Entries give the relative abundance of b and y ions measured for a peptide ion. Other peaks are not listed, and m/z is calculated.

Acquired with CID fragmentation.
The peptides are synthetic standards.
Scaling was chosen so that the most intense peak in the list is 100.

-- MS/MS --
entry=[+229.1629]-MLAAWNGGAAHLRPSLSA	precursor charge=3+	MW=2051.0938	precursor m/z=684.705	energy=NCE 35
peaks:
290.171=1 [y3],
361.211=6 [b1],
372.224=3 [y7^2+],
377.203=2 [y4],
440.754=39 [y8^2+],
474.295=32 [b2],
476.272=17 [y9^2+],
511.791=12 [y10^2+],
540.301=17 [y11^2+],
545.332=31 [b3],
568.812=27 [y12^2+],
616.369=98 [b4],
625.834=33 [y13^2+],
630.357=50 [y6],
655.337=100 [b11^2+],
711.879=13 [b12^2+],
718.873=10 [y14^2+],
743.441=60 [y7],
754.392=7 [y15^2+],
789.930=99 [b13^2+],
802.448=32 [b5],
838.456=3 [b14^2+],
846.452=5 [y17^2+],
880.500=61 [y8],
881.972=30 [b15^2+],
916.491=20 [b6],
938.514=21 [b16^2+],
951.537=35 [y9],
973.513=9 [b7],
982.030=2 [b17^2+],
1022.574=9 [y10],
1030.534=9 [b8],
1079.596=9 [y11],
1101.571=12 [b9],
1136.617=14 [y12],
1172.608=24 [b10],
1250.660=5 [y13]

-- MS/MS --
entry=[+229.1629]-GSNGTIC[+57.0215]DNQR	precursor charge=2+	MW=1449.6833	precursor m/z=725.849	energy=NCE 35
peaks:
287.192=6 [b1],
303.178=6 [y2],
346.643=3 [y5^2+],
374.224=9 [b2],
403.185=1 [y6^2+],
417.220=54 [y3],
488.267=16 [b3],
532.247=5 [y4],
539.241=3 [y9^2+],
545.288=7 [b4],
582.757=2 [y10^2+],
646.336=29 [b5],
692.278=12 [y5],
759.420=21 [b6],
805.362=5 [y6],
906.410=2 [y7],
919.451=12 [b7],
963.431=20 [y8],
1034.477=100 [b8],
1077.474=3 [y9],
1148.520=17 [b9],
1276.579=7 [b10]

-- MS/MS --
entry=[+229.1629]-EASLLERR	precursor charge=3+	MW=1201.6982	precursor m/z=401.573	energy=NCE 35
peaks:
166.114=100 [y2^2+],
175.119=54 [y1],
230.635=8 [y3^2+],
287.177=59 [y4^2+],
331.220=15 [y2],
343.719=10 [y5^2+],
359.213=16 [b1],
387.235=22 [y6^2+],
422.754=39 [y7^2+],
430.250=10 [b2],
460.263=20 [y3],
514.801=93 [b7^2+],
517.282=48 [b3],
573.347=15 [y4],
630.366=51 [b4],
743.450=9 [b5],
844.500=2 [y7],
872.493=44 [b6]

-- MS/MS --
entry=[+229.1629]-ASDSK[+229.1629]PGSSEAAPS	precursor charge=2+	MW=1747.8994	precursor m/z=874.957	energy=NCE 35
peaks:
301.207=1 [b1],
503.266=15 [b3],
590.298=1 [b4],
594.835=4 [b8^2+],
638.351=1 [b9^2+],
702.872=23 [b10^2+],
724.857=6 [y13^2+],
738.391=31 [b11^2+],
773.909=100 [b12^2+],
802.358=3 [y9],
822.436=7 [b13^2+],
947.556=8 [b5],
1044.609=4 [b6],
1159.616=2 [y10],
1246.648=7 [y11],
1475.774=1 [b11],
1546.811=2 [b12]

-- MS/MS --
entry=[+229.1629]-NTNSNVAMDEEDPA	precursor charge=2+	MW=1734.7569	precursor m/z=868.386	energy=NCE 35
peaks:
302.135=15 [y3],
344.213=2 [b1],
431.177=4 [y4],
445.261=2 [b2],
559.304=8 [b3],
560.220=10 [y5],
646.336=6 [b4],
675.247=35 [y6],
760.379=15 [b5],
806.287=24 [y7],
877.324=15 [y8],
930.484=29 [b7],
976.393=10 [y9],
1061.525=55 [b8],
1090.436=3 [y10],
1176.552=14 [b9],
1177.468=15 [y11],
1291.511=1 [y12],
1305.594=7 [b10],
1392.558=3 [y13],
1434.637=26 [b11],
1549.664=100 [b12]

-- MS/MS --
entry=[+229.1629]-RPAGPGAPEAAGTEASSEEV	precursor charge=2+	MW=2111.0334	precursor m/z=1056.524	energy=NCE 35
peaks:
386.271=9 [b1],
550.235=1 [y5],
554.361=5 [b3],
567.317=6 [b10^2+],
602.835=2 [b11^2+],
611.383=5 [b4],
631.346=5 [b12^2+],
681.870=9 [b13^2+],
746.391=45 [b14^2+],
750.315=1 [y7],
765.457=8 [b6],
781.910=33 [b15^2+],
825.426=28 [b16^2+],
836.494=35 [b7],
851.363=6 [y8],
868.942=15 [b17^2+],
908.384=1 [y9],
933.547=71 [b8],
979.421=2 [y10],
997.984=100 [b19^2+],
1062.589=12 [b9],
1133.626=12 [b10],
1204.664=17 [b11],
1261.685=5 [b12],
1276.554=16 [y13],
1347.591=2 [y14],
1362.733=5 [b13],
1491.775=8 [b14],
1501.665=5 [y16],
1558.687=4 [y17],
1562.812=6 [b15],
1649.844=2 [b16],
1726.777=9 [y19],
1736.876=2 [b17]

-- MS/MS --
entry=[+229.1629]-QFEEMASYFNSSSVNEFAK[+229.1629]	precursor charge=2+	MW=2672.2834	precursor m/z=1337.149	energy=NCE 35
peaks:
376.276=9 [y1],
447.313=17 [y2],
505.297=18 [b2],
594.381=37 [y3],
599.319=1 [y9^2+],
634.340=41 [b3],
656.341=1 [y10^2+],
723.424=19 [y4],
763.382=77 [b4],
837.467=48 [y5],
894.423=67 [b5],
936.535=15 [y6],
965.460=72 [b6],
1020.483=3 [y16^2+],
1023.567=37 [y7],
1052.492=46 [b7],
1085.004=4 [y17^2+],
1110.599=22 [y8],
1158.538=2 [y18^2+],
1197.631=100 [y9],
1215.555=15 [b8],
1311.674=59 [y10],
1362.624=33 [b9],
1458.743=38 [y11],
1476.667=25 [b10],
1563.699=6 [b11],
1621.806=28 [y12],
1650.731=6 [b12],
1708.838=44 [y13],
1737.763=2 [b13],
1779.875=18 [y14],
1836.831=4 [b14],
1910.916=11 [y15],
1950.874=3 [b15]

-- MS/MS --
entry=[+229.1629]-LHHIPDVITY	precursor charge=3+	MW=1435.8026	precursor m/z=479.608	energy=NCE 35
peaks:
182.081=26 [y1],
283.129=43 [y2],
309.190=2 [b3^2+],
343.254=1 [b1],
365.732=7 [b4^2+],
396.213=1 [y3],
471.772=2 [b6^2+],
521.306=8 [b7^2+],
577.848=100 [b8^2+],
628.372=92 [b9^2+],
730.456=4 [b4]

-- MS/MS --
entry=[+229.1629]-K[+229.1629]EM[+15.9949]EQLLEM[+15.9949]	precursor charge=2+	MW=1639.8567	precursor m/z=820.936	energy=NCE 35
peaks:
295.096=1 [y2],
408.180=1 [y3],
496.778=3 [b4^2+],
521.264=1 [y4],
560.807=8 [b5^2+],
587.428=3 [b1],
617.349=25 [b6^2+],
649.323=2 [y5],
673.891=39 [b7^2+],
716.471=5 [b2],
738.413=100 [b8^2+],
778.365=1 [y6],
863.506=1 [b3],
925.401=1 [y7],
992.549=3 [b4],
1120.607=3 [b5],
1233.691=5 [b6],
1346.775=5 [b7],
1475.818=1 [b8]

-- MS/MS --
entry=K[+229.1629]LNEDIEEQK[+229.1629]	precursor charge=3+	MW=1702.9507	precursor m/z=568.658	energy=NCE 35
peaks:
252.671=5 [y2^2+],
317.192=10 [y3^2+],
357.721=2 [b4^2+],
376.276=86 [y1],
381.713=14 [y4^2+],
415.234=10 [b5^2+],
438.255=11 [y5^2+],
471.777=67 [b6^2+],
495.769=5 [y6^2+],
504.334=59 [y2],
536.298=52 [b7^2+],
560.290=20 [y7^2+],
585.392=5 [b3],
600.819=88 [b8^2+],
617.312=5 [y8^2+],
633.377=31 [y3],
664.848=100 [b9^2+],
714.435=2 [b4],
762.419=29 [y4],
829.462=10 [b5],
875.504=2 [y5],
942.546=19 [b6],
1071.588=8 [b7],
1200.631=2 [b8]

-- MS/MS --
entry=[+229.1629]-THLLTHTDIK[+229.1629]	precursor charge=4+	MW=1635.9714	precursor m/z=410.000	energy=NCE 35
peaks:
234.642=18 [b2^2+],
245.184=2 [y2^2+],
291.184=14 [b3^2+],
302.697=7 [y3^2+],
311.522=7 [b6^3+],
331.218=5 [b1],
345.205=19 [b7^3+],
347.726=5 [b4^2+],
352.880=1 [y7^3+],
353.221=11 [y4^2+],
376.276=52 [y1],
383.547=100 [b8^3+],
390.575=10 [y8^3+],
398.250=2 [b5^2+],
421.242=4 [b9^3+],
421.750=11 [y5^2+],
436.261=3 [y9^3+],
466.779=22 [b6^2+],
468.277=67 [b2],
472.274=20 [y6^2+],
489.360=47 [y2],
517.303=3 [b7^2+],
528.816=29 [y7^2+],
574.817=27 [b8^2+],
581.361=4 [b3],
585.358=22 [y8^2+],
604.387=16 [y3],
694.445=4 [b4],
705.434=4 [y4],
795.493=4 [b5]

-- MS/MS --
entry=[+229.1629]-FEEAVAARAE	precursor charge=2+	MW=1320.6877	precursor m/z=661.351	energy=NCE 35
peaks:
219.098=2 [y2],
375.199=2 [y3],
377.239=11 [b1],
408.714=8 [y8^2+],
446.236=5 [y4],
506.281=26 [b2],
517.273=10 [y5],
552.306=100 [b8^2+],
587.825=58 [b9^2+],
616.341=7 [y6],
635.324=31 [b3],
687.378=35 [y7],
706.361=28 [b4],
805.429=34 [b5],
816.421=28 [y8],
876.466=26 [b6],
945.464=22 [y9],
947.504=18 [b7]

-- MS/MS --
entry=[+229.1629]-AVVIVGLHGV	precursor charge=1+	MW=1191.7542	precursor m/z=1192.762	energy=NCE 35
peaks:
400.276=11 [b2],
482.272=1 [y5],
499.344=27 [b3],
581.341=4 [y6],
612.428=40 [b4],
694.425=9 [y7],
711.497=56 [b5],
768.518=75 [b6],
793.493=6 [y8],
881.602=100 [b7],
892.561=4 [y9],
1018.661=65 [b8],
1075.682=62 [b9]

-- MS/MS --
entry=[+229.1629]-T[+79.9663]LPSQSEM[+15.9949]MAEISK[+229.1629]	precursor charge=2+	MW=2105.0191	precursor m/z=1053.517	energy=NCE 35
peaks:
376.276=13 [y1],
411.184=20 [b1],
463.308=20 [y2],
524.268=14 [b2],
576.392=25 [y3],
621.321=2 [b3],
635.815=1 [y9^2+],
699.844=1 [y10^2+],
705.434=12 [y4],
708.353=3 [b4],
743.360=7 [y11^2+],
776.472=17 [y5],
791.886=5 [y12^2+],
836.412=8 [b5],
848.428=5 [y13^2+],
907.512=8 [y6],
923.444=7 [b6],
1054.547=3 [y7],
1183.590=12 [y8],
1270.622=18 [y9],
1330.562=5 [b9],
1398.681=7 [y10],
1401.599=3 [b10],
1485.713=3 [y11],
1530.642=8 [b11],
1582.765=100 [y12],
1643.726=7 [b12],
1695.849=30 [y13],
1730.758=2 [b13]